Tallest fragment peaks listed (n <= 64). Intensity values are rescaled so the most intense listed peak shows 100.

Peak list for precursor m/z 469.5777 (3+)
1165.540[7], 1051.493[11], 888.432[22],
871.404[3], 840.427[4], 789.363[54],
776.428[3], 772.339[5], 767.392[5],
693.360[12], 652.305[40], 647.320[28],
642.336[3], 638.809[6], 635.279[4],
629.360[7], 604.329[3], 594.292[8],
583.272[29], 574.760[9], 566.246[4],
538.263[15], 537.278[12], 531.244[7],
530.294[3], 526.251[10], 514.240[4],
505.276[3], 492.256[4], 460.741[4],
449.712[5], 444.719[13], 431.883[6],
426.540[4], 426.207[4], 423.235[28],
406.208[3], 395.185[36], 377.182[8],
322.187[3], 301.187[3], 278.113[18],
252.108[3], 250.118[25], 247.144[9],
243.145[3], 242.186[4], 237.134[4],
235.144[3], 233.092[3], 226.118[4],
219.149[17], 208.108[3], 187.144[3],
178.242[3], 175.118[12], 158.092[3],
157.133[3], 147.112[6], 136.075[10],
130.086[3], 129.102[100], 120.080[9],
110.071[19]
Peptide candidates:
- IKNYVHDNTFR - 99%
Chemical formula: C63H95N19O18
Monoisotopic mass: 1405.7102 Da
Explained intensity: 64%
Precursor neutral mass: 1405.711 Da
Peaks accounted for: immonium H 110.07, immonium F 120.08, immonium Y 136.08, y1-NH3 158.09, y1 175.12, internal VH 237.13, b2 242.19, internal KN 243.15, internal NY-CO 250.12, internal NY 278.11, y2 322.19, internal NYV 377.18, y6++ 395.19, y3-NH3 406.21, y3 423.24, y10+++ 431.88, y7++ 444.72, internal KNYV 505.28, internal NYVH 514.24, y8++ 526.25, y4 537.28, y9-NH3++ 574.76, y9++ 583.27, y5-NH3 635.28, y10-NH3++ 638.81, y10++ 647.32, y5 652.31, y6-NH3 772.34, y6 789.36, y7-NH3 871.40, y7 888.43, y8 1051.49, y9 1165.54

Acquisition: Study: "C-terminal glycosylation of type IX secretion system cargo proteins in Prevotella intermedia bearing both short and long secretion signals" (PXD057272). Taxonomy: Prevotella intermedia ATCC 25611 = DSM 20706. Experimental condition: strain: ATCC 25611; medium: brain-heart infusion and tryptic soy broth with hemin, vitamin K and cysteine; time: 24 h growth. Proteins were digested with trypsin. Instrument: Orbitrap Fusion Lumos.